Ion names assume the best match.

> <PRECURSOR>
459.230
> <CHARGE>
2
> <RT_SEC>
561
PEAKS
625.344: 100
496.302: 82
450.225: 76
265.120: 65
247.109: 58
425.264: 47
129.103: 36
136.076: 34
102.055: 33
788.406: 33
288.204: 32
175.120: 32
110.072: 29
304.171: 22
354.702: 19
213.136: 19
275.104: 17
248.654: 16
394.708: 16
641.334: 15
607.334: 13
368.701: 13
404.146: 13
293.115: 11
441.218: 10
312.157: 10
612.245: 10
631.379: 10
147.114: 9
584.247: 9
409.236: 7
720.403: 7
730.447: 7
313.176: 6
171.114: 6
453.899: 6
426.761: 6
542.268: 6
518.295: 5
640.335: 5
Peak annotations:
175.12 y1+ +R
288.20 y2+ +I
425.26 y3+ +H
496.30 y4+ +A
248.65 y4++
625.34 y5+ +E
313.18 y5++
788.41 y6+ +Y
394.71 y6++
293.12 b2+ +EY
607.33 y5-H2O+
304.17 y5-H2O++
275.10 b2-H2O+
404.15 b3-H2O+
612.25 b5-H2O+
102.06 a1+
265.12 a2+
450.23 parent-H2O++
110.07 imm. H
136.08 imm. Y
First choice: EYEAHIR
Posterior probability: 99%
Cleavages seen: 6 of 6 | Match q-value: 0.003 | Neutral mass: 916.445 Da | Peptide ends: one end was not made by the enzyme

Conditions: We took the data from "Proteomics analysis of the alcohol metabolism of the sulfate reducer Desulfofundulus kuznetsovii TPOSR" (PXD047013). Derived from Desulfofundulus sp. TPOSR. Sample conditions: strain: TPOSR (DSM 110707); genome: GCF_011393055.1; material: cells; treatment: methanol (20 mM) as electron donor; time: mid-exponential phase. Proteolytic enzyme: trypsin. MS2 spectra: HCD, acquired on Orbitrap Exploris 480.